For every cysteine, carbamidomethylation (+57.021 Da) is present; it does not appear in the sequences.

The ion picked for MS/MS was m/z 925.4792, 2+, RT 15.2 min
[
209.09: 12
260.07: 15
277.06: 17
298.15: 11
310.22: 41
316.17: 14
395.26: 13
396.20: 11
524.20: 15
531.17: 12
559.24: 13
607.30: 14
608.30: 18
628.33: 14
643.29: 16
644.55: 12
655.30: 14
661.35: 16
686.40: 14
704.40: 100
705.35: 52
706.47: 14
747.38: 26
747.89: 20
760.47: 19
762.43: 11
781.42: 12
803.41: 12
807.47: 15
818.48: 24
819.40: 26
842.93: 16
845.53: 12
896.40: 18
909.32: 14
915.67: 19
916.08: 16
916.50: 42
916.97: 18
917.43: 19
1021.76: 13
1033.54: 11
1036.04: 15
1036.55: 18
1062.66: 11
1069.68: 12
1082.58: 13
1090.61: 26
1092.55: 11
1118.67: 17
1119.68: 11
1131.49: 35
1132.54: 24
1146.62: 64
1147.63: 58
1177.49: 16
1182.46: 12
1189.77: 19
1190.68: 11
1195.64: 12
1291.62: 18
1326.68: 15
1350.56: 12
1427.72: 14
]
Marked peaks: 704.40 (y6) | 1146.62 (b11) | 1147.63 (b11 isotope) | 705.35 (y6 isotope) | 916.50 (parent-H2O 2+) | 310.22 (y2 or b3) | 1090.61 (y10) | 760.47 (b7) | 1189.77 (y11) | 1118.67 (a11) | 643.29 (b6-H2O) | 661.35 (b6) | 524.20 (b5) | 1326.68 (y12) | 686.40 (y6-H2O) | 607.30 (y5) | 1427.72 (y13) | 395.26 (a4) | 209.09 (b2) | 1190.68 (y11 isotope) | 1033.54 (b10)
What it could be: {"AHTLTHVSEGIPPAEYK": "near certain, 98%"}
Elemental formula: C83H128N22O26; Bond coverage: 8 of 16; Protein match: Peptidase (Nmar_0467, A9A177); Protein positions: 189-205

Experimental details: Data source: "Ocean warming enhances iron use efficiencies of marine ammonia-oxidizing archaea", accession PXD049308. Derived from Nitrosopumilus maritimus SCM1. Recorded for this sample: strain: SCM1; material: whole cells; medium: trace metal clean medium with 1 mM ammonia. The enzyme used for digestion was trypsin. Data acquired on Orbitrap Fusion. The fragment scans are low resolution (about ±0.5 m/z).